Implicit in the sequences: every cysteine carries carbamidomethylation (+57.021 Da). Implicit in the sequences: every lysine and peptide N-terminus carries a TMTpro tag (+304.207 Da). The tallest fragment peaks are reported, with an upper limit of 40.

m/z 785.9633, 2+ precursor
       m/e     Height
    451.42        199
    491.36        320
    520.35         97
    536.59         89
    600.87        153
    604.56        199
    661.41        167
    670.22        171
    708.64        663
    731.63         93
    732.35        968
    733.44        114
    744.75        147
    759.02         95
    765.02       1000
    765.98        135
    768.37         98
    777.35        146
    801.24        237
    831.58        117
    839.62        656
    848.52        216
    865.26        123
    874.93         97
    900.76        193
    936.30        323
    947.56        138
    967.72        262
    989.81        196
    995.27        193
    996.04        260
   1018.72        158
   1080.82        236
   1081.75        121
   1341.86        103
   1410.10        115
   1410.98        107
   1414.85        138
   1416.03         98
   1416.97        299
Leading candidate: ADIGAPSGFK (99%)
Modified residues: only the fixed ones | Calculated mass: 1569.9012 Da | Error: +6.9 ppm | Explained intensity: 37% | From protein: Actin nucleation-promoting factor WAS (WAS, P42768) | Taxon: Homo sapiens | Precursor neutral mass: 1569.912 Da | Order taken from the database: A1-D2, P6-F9
Marked peaks: [(451.42, "y1"), (491.36, "b2"), (604.56, "b3"), (661.41, "b4"), (732.35, "b5"), (733.44, "b5 M+1"), (777.35, "precursor-H2O²⁺"), (839.62, "y5"), (967.72, "y7"), (1080.82, "y8"), (1081.75, "y8 M+1")]

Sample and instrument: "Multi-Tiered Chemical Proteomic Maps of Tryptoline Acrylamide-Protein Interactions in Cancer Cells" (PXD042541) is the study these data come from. In terms of species, the sample is from Homo sapiens. The sample: strain: Ramos; material: cells. The digest was prepared with trypsin. The fragmentation method was CID. Low-resolution MS/MS; allow 0.5 m/z on fragment masses.